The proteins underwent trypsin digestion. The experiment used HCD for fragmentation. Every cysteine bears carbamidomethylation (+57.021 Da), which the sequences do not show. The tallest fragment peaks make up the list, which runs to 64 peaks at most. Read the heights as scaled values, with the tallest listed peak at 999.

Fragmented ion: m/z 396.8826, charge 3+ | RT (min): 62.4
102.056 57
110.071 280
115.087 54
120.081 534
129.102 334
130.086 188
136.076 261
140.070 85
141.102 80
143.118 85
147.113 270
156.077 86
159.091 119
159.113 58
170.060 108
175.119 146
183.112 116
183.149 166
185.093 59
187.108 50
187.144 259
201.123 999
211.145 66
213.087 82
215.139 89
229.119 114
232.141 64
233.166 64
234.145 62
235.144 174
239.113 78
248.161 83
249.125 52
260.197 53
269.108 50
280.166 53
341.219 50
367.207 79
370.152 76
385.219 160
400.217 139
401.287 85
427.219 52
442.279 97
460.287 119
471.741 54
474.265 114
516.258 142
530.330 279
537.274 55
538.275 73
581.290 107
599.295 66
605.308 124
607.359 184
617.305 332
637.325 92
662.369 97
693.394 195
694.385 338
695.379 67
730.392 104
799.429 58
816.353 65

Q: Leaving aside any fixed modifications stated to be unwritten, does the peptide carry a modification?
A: Negative.

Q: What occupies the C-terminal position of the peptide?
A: K (lysine).

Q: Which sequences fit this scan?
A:
  LFEHSSDIIK (prob. 99%)

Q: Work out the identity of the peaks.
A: E immonium = 102.056, H immonium = 110.071, F immonium = 120.081, y1-H2O = 129.102, y1-NH3 = 130.086, y1 = 147.113, y3++ = 187.144, a2 = 233.166, y2 = 260.197, y7++ = 400.217, y9++ = 538.275, y6 = 662.369, y7 = 799.429, b7 = 816.353

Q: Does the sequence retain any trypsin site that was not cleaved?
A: The peptide contains none.